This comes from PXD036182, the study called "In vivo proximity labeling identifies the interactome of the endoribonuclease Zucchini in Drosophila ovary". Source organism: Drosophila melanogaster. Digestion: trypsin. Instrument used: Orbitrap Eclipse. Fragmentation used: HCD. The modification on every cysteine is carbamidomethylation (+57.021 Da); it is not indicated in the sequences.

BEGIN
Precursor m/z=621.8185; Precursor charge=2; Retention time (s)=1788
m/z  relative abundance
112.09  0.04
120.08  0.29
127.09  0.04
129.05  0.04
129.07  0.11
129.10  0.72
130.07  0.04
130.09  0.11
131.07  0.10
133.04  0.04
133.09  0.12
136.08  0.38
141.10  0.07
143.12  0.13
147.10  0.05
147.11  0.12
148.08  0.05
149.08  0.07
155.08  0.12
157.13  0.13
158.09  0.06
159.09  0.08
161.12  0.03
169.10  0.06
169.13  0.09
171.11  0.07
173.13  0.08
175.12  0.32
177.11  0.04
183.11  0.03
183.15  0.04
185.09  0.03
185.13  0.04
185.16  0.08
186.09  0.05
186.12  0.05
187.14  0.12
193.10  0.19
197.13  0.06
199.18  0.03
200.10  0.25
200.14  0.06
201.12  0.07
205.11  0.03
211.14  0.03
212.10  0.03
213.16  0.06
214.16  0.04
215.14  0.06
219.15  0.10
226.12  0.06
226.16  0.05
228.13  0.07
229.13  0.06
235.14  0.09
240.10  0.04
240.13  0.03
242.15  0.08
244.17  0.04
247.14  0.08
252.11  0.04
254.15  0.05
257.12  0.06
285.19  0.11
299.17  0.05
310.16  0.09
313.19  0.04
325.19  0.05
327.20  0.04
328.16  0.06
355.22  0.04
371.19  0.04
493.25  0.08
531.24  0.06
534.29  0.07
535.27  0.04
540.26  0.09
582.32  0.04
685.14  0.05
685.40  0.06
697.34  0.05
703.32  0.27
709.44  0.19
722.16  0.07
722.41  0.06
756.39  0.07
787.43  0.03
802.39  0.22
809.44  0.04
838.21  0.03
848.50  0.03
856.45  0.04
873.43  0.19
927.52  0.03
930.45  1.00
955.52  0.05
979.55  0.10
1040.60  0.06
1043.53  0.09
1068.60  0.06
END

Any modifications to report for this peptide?
No modifications to list.

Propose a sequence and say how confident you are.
{"AGAIGAVYYMAR": "99%"}

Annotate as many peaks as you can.
Imm-R-NH3 = 112.09, b2 = 129.07, Imm-Y = 136.08, y1-NH3 = 158.09, y1 = 175.12, b3 = 200.10, int. GAV = 228.13, y2-NH3 = 229.13, int. GAI = 242.15, a4 = 285.19, int. GAIG = 299.17, b4 = 313.19, y4 = 540.26, y5 = 703.32, y6 = 802.39, y7 = 873.43, y8 = 930.45, y9 = 1043.53

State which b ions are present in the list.
b2, b3 and b4.

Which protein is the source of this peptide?
GEO09626p1 (ND-MLRQ, Q8SYJ2), residues 24 to 35.

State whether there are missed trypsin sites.
The peptide contains none.